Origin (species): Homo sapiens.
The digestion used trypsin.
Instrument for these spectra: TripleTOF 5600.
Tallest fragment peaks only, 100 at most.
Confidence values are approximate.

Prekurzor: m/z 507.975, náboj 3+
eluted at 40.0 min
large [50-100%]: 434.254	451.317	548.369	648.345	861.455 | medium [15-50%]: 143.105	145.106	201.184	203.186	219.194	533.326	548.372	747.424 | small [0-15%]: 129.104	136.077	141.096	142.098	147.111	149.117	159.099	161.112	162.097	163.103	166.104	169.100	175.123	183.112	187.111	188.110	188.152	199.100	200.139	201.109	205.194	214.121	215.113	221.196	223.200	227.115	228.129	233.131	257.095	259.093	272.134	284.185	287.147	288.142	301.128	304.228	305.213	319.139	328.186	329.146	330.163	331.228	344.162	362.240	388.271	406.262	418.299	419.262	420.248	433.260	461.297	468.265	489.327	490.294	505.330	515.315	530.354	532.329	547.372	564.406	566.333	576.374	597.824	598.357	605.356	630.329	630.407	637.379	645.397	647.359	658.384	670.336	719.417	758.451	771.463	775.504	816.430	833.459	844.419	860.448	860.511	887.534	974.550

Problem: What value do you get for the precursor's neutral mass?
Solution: 1520.903 Da, where the mass equals 3 times (m/z − 1.00728).

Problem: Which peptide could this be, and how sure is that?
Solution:
1) (itraq8)-EVDVNLPK(itraq8): very strong, 99%

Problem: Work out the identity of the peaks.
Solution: 451.317 y1 | 548.372 y2 | 331.228 y3^2 | 775.504 y4 | 434.254 b1 | 533.326 b2 | 648.345 b3 | 747.424 b4 | 861.455 b5 | 974.550 b6 | 515.315 b2-18 | 630.329 b3-18 | 844.419 b5-17 | 406.262 a1 | 505.330 a2 | 329.146 int. DVN | 305.213 whole tag

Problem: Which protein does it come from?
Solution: Neuroblast differentiation-associated protein AHNAK (AHNAK, Q09666), residues 768 to 775.